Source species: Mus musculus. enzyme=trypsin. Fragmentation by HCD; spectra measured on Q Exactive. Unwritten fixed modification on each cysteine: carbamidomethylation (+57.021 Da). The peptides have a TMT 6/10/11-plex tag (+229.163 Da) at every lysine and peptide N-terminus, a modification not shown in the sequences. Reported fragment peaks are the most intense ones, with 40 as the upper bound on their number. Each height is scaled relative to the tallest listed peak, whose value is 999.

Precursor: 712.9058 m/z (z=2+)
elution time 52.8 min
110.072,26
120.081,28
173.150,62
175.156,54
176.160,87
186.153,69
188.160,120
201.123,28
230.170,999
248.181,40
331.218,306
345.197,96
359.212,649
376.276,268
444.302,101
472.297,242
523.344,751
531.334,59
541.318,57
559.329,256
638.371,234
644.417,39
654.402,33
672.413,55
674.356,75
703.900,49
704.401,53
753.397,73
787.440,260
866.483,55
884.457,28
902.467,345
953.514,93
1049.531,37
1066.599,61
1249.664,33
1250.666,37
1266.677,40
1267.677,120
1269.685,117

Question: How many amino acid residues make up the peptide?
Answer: A total of 8 residues.

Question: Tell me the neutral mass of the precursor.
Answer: 1423.797 Da. Working: subtract the proton mass 1.00728 from the m/z, then multiply by 2.

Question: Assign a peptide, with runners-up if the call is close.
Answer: ELSLDDFK
Reliability: 0.99
Could also be: none close

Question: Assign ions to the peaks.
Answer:
whole tag: 230.170
y2: 523.344
b1: 359.212
b6: 902.467
a1: 331.218
y1: 376.276
b5: 787.440
b3: 559.329
b2: 472.297
y3: 638.371
a2: 444.302
y6: 953.514
y4: 753.397
y7: 1066.599
a3: 531.334
b3-H2O: 541.318
y5: 866.483
b4: 672.413
precursor-H2O++ isotope: 704.401
precursor-H2O++: 703.900
a4: 644.417
b7: 1049.531
b4-H2O: 654.402
immonium F: 120.081
b6-H2O: 884.457
int(LS): 201.123

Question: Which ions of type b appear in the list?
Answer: b1, b2, b3, b4, b5, b6 and b7.